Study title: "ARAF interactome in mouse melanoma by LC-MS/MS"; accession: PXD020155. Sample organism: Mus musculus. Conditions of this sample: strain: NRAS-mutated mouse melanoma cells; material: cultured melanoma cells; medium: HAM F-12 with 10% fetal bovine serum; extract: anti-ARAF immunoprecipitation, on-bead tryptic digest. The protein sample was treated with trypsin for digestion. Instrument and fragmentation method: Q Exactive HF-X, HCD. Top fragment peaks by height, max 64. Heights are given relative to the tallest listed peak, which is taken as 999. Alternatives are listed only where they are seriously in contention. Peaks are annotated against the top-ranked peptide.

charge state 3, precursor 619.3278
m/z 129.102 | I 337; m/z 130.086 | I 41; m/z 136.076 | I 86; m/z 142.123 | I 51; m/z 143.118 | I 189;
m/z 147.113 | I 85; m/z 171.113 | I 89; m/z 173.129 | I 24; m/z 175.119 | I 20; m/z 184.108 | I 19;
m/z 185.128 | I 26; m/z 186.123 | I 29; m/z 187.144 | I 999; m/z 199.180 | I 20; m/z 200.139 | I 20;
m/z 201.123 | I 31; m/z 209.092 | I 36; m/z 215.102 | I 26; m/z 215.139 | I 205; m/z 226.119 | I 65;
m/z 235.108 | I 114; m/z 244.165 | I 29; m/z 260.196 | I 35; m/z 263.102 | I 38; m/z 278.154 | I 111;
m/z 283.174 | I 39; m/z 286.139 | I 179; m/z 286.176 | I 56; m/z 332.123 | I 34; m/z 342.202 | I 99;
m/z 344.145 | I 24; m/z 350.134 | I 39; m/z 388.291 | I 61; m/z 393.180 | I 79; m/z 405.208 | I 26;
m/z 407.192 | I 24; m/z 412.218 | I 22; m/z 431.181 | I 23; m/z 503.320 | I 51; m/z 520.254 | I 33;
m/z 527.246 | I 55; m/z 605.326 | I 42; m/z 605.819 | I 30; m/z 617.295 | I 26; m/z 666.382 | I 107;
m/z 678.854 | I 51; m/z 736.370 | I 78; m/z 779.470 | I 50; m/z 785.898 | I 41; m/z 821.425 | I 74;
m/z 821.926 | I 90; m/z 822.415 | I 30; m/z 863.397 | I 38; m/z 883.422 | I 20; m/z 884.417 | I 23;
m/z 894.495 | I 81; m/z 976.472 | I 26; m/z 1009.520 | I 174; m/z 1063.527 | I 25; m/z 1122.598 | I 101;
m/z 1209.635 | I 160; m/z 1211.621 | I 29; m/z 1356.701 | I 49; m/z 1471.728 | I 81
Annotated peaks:
- 187.144: a2
- 129.102: y1-H2O
- 215.139: b2
- 143.118: int. AV-CO
- 286.139: int. AVD
- 1009.520: y8
- 1209.635: y10
- 235.108: int. FS
- 666.382: y5
- 1122.598: y9
- 821.926: y14^2+ M+1
- 171.113: int. AV
- 136.076: imm(Y)
- 147.113: y1
- 894.495: y7
- 1471.728: y12
- 736.370: y12^2+
- 821.425: y14^2+
- 388.291: y3
- 286.176: b3
- 678.854: y11^2+
- 503.320: y4
- 779.470: y6
- 1356.701: y11
- 605.326: y10^2+
- 785.898: y13^2+
- 130.086: y1-NH3
- 350.134: int. DFS
- 263.102: int. DF
- 260.196: y2
- 332.123: int. DFS-H2O
- 201.123: int. SL
- 215.102: int. VD
- 185.128: int. IA
- 407.192: int. YDK
- 173.129: int. SL-CO
- 344.145: int. LDD
Assignment: TIAVDFSLDDIYDKIK
Match confidence: secure, 99%
Calculated mass: 1854.9615 Da
Share of listed intensity explained: 80%
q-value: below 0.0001
From protein: Very-long-chain 3-oxoacyl-CoA reductase (Hsd17b12, O70503)
Observed mass: 1854.962 Da
Residues the ladder does not order: T1-I2